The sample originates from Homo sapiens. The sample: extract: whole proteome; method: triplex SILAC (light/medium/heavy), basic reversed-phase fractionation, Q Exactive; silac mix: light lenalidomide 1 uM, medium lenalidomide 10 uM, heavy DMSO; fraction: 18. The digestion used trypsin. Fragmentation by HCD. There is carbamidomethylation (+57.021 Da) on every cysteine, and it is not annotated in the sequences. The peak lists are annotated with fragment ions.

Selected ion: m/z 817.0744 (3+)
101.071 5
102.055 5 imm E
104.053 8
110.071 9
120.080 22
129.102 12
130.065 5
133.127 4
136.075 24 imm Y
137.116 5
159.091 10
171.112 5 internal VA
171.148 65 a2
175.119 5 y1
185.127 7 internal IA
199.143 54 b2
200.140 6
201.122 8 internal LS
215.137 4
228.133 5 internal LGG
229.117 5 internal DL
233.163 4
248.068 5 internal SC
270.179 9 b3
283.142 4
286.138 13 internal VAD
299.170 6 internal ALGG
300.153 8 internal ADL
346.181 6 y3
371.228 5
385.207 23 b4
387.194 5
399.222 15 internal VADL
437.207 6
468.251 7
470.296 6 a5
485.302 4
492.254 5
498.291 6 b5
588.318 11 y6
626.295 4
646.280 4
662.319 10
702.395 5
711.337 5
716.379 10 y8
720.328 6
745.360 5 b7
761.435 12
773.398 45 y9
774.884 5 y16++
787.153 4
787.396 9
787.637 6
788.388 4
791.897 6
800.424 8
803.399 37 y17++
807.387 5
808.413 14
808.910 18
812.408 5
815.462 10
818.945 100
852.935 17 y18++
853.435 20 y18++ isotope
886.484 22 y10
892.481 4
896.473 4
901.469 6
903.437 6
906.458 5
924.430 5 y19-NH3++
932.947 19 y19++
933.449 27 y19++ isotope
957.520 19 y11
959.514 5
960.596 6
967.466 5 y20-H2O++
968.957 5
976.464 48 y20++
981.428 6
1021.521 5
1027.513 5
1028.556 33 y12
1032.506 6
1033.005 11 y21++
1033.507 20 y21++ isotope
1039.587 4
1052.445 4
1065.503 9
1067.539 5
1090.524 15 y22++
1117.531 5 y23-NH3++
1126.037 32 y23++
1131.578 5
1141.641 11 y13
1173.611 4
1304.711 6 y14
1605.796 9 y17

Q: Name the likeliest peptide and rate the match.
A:
1. VVADLSCVGDEYIAALGGAGGKGNR - 0.99

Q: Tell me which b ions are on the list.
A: b2, b3, b4, b5 and b7.

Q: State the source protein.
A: Mitochondrial ribosome-associated GTPase 2 (MTG2, Q9H4K7), residues 169 to 193.